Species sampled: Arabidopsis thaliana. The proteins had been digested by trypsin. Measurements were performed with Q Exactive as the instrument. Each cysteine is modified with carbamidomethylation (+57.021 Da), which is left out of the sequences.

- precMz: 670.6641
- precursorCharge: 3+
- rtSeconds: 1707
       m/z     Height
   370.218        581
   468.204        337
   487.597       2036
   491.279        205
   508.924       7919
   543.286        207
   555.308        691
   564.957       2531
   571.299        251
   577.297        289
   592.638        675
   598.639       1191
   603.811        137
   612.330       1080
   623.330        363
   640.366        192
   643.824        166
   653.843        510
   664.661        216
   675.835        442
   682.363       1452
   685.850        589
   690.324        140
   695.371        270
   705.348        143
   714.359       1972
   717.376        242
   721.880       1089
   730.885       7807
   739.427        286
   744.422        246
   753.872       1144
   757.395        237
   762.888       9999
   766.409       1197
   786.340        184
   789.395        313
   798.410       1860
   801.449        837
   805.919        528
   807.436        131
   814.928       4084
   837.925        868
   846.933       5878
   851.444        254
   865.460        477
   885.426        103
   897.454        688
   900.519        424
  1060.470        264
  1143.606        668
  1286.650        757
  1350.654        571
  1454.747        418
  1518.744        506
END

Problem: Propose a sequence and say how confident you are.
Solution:
#1 SETPAPGM[Oxidation]NGAIEVPRPDR | 99%

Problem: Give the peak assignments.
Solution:
m/z 762.89: y14^2+
m/z 730.89: y14-64^2+
m/z 846.93: y16^2+
m/z 814.93: y16-64^2+
m/z 564.96: y16^3+
m/z 714.36: y13^2+
m/z 798.41: y15^2+
m/z 682.36: y13-64^2+
m/z 766.41: y15-64^2+
m/z 598.64: y17^3+
m/z 753.87: y14-18^2+
m/z 612.33: y11^2+
m/z 837.93: y16-18^2+
m/z 555.31: y10^2+
m/z 897.45: y17^2+
m/z 685.85: y12^2+
m/z 370.22: y6^2+
m/z 865.46: y17-64^2+
m/z 623.33: y5-17
m/z 468.20: b5-18
m/z 789.40: y15-18^2+
m/z 739.43: y6
m/z 851.44: y7-17
m/z 664.66: parent-18^3+
m/z 491.28: y8^2+
m/z 640.37: y5
m/z 705.35: y13-18^2+
m/z 603.81: y11-17^2+